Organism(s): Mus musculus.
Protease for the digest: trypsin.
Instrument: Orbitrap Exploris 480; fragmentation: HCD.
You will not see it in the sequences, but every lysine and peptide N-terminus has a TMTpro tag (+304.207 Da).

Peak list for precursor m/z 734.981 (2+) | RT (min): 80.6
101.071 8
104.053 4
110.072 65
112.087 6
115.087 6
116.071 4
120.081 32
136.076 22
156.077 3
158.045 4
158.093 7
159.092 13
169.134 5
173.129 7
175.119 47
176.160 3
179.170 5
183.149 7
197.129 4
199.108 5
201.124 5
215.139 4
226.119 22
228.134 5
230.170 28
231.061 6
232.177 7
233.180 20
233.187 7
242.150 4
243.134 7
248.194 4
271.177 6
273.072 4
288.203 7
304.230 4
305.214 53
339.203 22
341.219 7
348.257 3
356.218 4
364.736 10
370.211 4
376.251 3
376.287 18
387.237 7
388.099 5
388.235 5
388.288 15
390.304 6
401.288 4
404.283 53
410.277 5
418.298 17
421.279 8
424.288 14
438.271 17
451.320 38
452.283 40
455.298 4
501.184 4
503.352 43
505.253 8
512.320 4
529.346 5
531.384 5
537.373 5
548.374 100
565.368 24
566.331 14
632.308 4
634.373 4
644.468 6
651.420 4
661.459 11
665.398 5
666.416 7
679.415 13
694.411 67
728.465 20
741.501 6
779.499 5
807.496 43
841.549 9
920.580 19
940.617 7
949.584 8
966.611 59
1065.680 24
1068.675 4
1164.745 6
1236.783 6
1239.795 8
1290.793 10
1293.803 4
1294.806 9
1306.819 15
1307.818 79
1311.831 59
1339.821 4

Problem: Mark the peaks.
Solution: 175.119 y1 | 288.203 y2 | 401.288 y3 | 529.346 y4 | 741.501 y6 | 966.611 y8 | 1065.680 y9 | 404.283 b1 | 503.352 b2 | 728.465 b4 | 841.549 b5 | 940.617 b6 | 1068.675 b7 | 158.093 y1-17 | 271.177 y2-17 | 512.320 y4-17 | 949.584 y8-17 | 376.287 a1 | 339.203 int PQL | 341.219 int QLV | 438.271 int VPQL | 566.331 int PQLVQ | 679.415 int PQLVQI | 101.071 imm Q | 112.087 imm R-17 | 305.214 whole tag

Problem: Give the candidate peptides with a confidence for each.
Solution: VVPQLVQILR
Confidence: 0.99